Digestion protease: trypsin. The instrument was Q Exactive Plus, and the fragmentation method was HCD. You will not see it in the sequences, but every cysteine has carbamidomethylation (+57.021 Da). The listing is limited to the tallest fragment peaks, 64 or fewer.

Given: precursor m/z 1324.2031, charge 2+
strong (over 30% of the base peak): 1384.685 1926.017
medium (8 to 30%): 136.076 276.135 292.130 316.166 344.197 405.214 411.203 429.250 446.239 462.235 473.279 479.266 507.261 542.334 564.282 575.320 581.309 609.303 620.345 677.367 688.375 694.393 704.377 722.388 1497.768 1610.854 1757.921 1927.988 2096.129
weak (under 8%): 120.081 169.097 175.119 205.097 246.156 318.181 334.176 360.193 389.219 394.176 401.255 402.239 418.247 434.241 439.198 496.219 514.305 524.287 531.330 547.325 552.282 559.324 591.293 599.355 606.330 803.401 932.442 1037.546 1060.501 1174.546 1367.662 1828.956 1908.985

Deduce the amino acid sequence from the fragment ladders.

With m/z 1324.2031 and charge 2+, the precursor has a neutral mass of 2646.392 Da.

y ions read from the C-terminal end; the starting point is water plus a proton (19.018):
y1 175.119: +156.101 = R
y2 246.156: +71.037 = A
y4 473.279: +227.123 = a gap, perhaps A + R, or L/I + N, or Q + V
y6 688.375: +215.096 = a gap, perhaps N + T, or Q + S
y7 803.401: +115.026 = D
y8 932.442: +129.041 = E
y9 1060.501: +128.059 = Q
y10 1174.546: +114.045 = N
y12 1384.685: +210.139 = a gap, perhaps L/I + P
y13 1497.768: +113.083 = L/I
y14 1610.854: +113.086 = L/I
y15 1757.921: +147.067 = F
y16 1828.956: +71.035 = A
y17 1926.017: +97.061 = P
y19 2096.129: +170.112 = a gap, perhaps A + V, or G + L/I
Remaining mass between the last y ion and MH+: 551.27 = a gap (residues unknown)

b-ion series, N-terminus onward, starting at 1.007 (a proton):
b2 205.097: +204.090 = a gap, perhaps F + G
b3 276.135: +71.038 = A
b4 439.198: +163.063 = Y
b5 552.282: +113.084 = L/I
b6 609.303: +57.021 = G
b7 722.388: +113.085 = L/I
b? 1037.546: +315.158 = a gap (residues unknown)

That gives (204.090 Da)AYLGLPAFLL(210.139 Da)NQED(215.096 Da)(227.123 Da)AR; these steps do not settle the rest. I and L are not distinguished.

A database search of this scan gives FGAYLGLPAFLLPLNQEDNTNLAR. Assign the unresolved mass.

The gap of 204.090 is FG, calculated 204.090.
The gap of 210.139 is PL, calculated 210.137.
The gap of 215.096 is NT, calculated 215.091.
The gap of 227.123 is NL, calculated 227.127.
The whole peptide comes to 2646.381 Da, against 2646.392 measured.

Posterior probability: 99%
Ion assignments: y12 = 1384.685 | y17 = 1926.017 | y6 = 688.375 | y13 = 1497.768 | int LPAF = 429.250 | b6 = 609.303 | a6 = 581.309 | int PAF = 316.166 | b3 = 276.135 | y14 = 1610.854 | a7 = 694.393 | b7-H2O = 704.377 | int PAFLL = 542.334 | b7 = 722.388 | int GAY = 292.130 | a4 = 411.203 | Y immonium = 136.076 | y4 = 473.279 | y19 = 2096.129 | y15 = 1757.921 | int GAYL = 405.214 | a5 = 524.287 | y10 = 1174.546 | b6-H2O = 591.293 | y7 = 803.401 | int YLG = 334.176 | b4 = 439.198 | y12-NH3 = 1367.662 | int PA = 169.097 | y17-NH3 = 1908.985 | y1 = 175.119 | b2 = 205.097 | b5 = 552.282 | y9 = 1060.501 | y2 = 246.156 | y8 = 932.442 | y16 = 1828.956 | b10 = 1037.546 | F immonium = 120.081